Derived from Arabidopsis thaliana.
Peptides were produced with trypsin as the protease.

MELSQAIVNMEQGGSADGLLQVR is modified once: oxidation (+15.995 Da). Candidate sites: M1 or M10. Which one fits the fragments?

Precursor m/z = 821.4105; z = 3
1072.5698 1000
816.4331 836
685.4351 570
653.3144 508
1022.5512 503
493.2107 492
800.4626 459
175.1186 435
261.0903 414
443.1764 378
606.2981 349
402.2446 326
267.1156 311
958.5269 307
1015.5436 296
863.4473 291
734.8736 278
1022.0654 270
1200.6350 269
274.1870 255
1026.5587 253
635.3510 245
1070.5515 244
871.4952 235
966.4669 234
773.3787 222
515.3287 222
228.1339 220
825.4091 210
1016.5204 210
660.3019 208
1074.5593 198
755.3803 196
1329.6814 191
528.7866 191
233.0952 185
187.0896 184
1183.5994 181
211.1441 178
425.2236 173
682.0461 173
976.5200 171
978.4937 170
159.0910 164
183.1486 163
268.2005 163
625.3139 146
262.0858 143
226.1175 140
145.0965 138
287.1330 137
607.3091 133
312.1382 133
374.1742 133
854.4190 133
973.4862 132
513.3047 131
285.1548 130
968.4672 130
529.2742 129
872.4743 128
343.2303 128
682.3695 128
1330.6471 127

It sits on M10: MELSQAIVNM(ox)EQGGSADGLLQVR. For b2 at 261.0903, b6 at 660.3019 and b7 at 773.3787, M10 gives a match and placement on M1 gives none.

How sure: probable
Interpreted peaks: y1 175.1186 | y2 274.1870 | y3 402.2446 | y4 515.3287 | y6 685.4351 | y7 800.4626 | y8 871.4952 | y9 958.5269 | y10 1015.5436 | y11 1072.5698 | y12 1200.6350 | y13 1329.6814 | b2 261.0903 | b3 374.1742 | b6 660.3019 | b7 773.3787 | y12-NH3 1183.5994 | b7-H2O 755.3803 | a2 233.0952 | int(SQA) 287.1330